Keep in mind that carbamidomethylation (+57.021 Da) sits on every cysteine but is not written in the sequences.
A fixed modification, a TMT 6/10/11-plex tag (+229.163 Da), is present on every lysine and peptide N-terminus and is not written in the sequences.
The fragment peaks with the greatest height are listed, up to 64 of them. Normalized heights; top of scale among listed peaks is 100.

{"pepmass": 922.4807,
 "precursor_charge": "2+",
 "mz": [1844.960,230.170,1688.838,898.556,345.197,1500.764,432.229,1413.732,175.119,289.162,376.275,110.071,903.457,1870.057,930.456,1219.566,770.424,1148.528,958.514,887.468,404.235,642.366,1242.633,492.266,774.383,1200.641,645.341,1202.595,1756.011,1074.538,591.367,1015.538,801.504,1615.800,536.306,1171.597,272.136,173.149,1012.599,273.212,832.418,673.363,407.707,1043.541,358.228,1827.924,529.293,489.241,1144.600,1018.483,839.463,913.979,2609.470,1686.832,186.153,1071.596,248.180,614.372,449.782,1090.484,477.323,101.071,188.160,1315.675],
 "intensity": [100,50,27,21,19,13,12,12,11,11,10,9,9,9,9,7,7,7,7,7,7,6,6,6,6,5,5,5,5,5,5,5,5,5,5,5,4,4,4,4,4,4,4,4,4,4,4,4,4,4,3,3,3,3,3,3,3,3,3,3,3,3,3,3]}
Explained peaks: 175.119 [y(1)], 289.162 [y(2)], 489.241 [y(4)], 673.363 [y(6)], 1074.538 [y(9)], 1202.595 [y(10)], 1315.675 [y(11)], 345.197 [b(1)], 432.229 [b(2)], 642.366 [b(4)], 770.424 [b(5)], 930.456 [b(6)], 1043.541 [b(7)], 1171.597 [b(8)], 1242.633 [b(9)], 272.136 [y(2)-NH3], 404.235 [a(2)], 614.372 [a(4)], 1015.538 [a(7)], 101.071 [immonium Q], 230.170 [whole tag]
Possible sequences: {"DSPIQCIQAIAENR": "99%"}
Molecular formula: C74[13C]4H131N22[15N]O26S | Monoisotopic mass: 1842.9461 Da | Error: +0.4 ppm | Observed mass: 1842.947 Da | Order taken from the database: A11-E12

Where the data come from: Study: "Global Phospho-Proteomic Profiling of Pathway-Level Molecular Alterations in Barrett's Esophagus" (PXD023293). The biological source of the sample is Homo sapiens. Sample details: material: esophageal biopsy; multiplexed: Barrett's esophagus, paired adjacent normal and non-Barrett's control biopsies. The protease here was trypsin. Source instrument: Q Exactive HF-X. The peak lists were processed by MaxQuant, which moves fragments of known charge to their 1+ m/z.